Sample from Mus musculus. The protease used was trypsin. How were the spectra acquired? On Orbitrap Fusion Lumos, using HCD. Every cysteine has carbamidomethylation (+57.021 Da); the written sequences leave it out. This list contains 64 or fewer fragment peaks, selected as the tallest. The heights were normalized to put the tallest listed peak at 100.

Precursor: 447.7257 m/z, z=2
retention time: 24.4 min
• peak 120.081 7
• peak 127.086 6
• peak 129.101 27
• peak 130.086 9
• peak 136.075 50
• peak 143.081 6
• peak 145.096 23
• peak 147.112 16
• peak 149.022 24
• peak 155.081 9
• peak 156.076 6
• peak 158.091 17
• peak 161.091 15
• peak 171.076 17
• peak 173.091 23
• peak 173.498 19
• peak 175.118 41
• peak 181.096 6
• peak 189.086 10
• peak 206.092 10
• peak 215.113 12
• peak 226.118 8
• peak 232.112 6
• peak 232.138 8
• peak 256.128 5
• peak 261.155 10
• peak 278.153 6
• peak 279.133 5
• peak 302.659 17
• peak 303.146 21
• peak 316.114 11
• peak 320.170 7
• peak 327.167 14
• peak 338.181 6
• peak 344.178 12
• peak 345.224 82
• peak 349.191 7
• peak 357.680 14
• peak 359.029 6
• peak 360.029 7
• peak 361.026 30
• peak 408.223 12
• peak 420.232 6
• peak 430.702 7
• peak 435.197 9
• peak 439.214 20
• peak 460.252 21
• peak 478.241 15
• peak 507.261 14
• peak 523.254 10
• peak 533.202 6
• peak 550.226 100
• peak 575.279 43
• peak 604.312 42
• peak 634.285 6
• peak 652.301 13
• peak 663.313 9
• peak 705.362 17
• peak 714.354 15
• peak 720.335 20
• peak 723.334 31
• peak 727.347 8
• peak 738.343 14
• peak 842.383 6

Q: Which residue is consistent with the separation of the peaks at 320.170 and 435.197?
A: For a gap of 115.027, the match is aspartate (D), with residue mass 115.027.

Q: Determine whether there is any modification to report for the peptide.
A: No, none to report.

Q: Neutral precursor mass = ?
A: 893.437 Da, from (m/z − 1.00728) × 2.

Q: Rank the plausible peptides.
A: YRDDIGR
Certainty: probable, 95%
Next best: n/a

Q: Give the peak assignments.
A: 550.226 b4; 345.224 y3; 136.075 Y immonium; 575.279 y5; 175.118 y1; 303.146 b2-NH3; 460.252 y4; 439.214 precursor-NH3++; 720.335 b6; 158.091 y1-NH3; 714.354 y6-NH3; 357.680 y6-NH3++; 215.113 y2-NH3; 435.197 b3; 663.313 b5; 232.138 y2; 320.170 b2; 533.202 b4-NH3; 279.133 y5-H2O++

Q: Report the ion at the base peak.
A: m/z 550.226, ion b4, the first 4 residues (YRDD), charge 1+.

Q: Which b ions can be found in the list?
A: b2, b3, b4, b5 and b6.

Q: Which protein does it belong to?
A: AP-2 complex subunit mu (Ap2m1, P84091), residues 20 to 26 (shared; other genes: 1).